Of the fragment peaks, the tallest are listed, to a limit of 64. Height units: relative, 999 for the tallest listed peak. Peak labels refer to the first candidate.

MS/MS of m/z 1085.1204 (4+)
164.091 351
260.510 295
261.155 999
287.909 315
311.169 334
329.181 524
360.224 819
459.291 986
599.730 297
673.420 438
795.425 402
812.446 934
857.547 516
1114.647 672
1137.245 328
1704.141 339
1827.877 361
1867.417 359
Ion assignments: 261.155 (y2 +NK) | 360.224 (y3 +V) | 459.291 (y4 +V) | 673.420 (y6 +TL) | 857.547 (y8 +LA) | 1114.647 (y11 +GEA) | 329.181 (b3 +ITN) | 812.446 (b7) | 311.169 (b3-H2O) | 795.425 (b7-NH3)
Leading candidate: ITNIQEILPVLEQVVQQGKPLLLIAEDVEGEALATLVVNK 60%
Observed mass: 4336.452 Da

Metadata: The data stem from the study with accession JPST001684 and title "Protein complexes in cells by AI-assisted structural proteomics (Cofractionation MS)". Organism(s): Bacillus subtilis subsp. subtilis str. 168. Recorded for this sample: strain: 168. The digest was prepared with trypsin. Measured on Q Exactive.